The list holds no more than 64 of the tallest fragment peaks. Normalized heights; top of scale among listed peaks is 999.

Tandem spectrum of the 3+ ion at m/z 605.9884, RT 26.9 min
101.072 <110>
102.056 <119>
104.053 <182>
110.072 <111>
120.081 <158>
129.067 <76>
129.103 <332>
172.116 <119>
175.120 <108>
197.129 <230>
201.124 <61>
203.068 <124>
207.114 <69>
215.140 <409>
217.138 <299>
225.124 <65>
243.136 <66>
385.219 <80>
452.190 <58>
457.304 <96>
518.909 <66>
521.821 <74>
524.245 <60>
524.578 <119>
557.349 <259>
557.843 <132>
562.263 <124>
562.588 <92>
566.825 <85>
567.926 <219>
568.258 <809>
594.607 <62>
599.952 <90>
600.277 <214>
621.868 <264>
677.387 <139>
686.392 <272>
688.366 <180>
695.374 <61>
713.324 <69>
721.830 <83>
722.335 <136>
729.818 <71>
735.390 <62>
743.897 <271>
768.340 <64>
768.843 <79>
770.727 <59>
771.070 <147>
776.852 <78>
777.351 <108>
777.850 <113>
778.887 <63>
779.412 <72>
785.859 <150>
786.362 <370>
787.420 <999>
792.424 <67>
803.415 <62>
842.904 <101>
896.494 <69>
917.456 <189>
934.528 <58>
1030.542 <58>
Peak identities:
- 175.120: y1 +R
- 457.304: y7(2+)
- 521.821: y8(2+) +E
- 557.349: y9(2+) +A
- 621.868: y10(2+) +E
- 686.392: y11(2+) +E
- 743.897: y12(2+) +D
- 787.420: y13(2+) +S
- 243.136: b2 +EI
- 677.387: y11-H2O(2+)
- 735.390: y12-NH3(2+)
- 225.124: b2-H2O
- 102.056: a1
- 215.140: a2
Putative peptide: EISDEEAEELLKRVR - 99%
Modified residues: none
Precursor error: +3.3 ppm
Explained intensity: 33%
Cleavages seen: 8 of 14
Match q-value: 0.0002
Residues whose order the peaks leave open: E1-I2, E9-V14

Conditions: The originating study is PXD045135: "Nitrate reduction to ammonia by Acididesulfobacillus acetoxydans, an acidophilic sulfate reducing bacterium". This sample is of Acididesulfobacillus acetoxydans origin. Enzymatic digestion was performed using trypsin. Spectra were recorded on Orbitrap Exploris 480 using HCD fragmentation.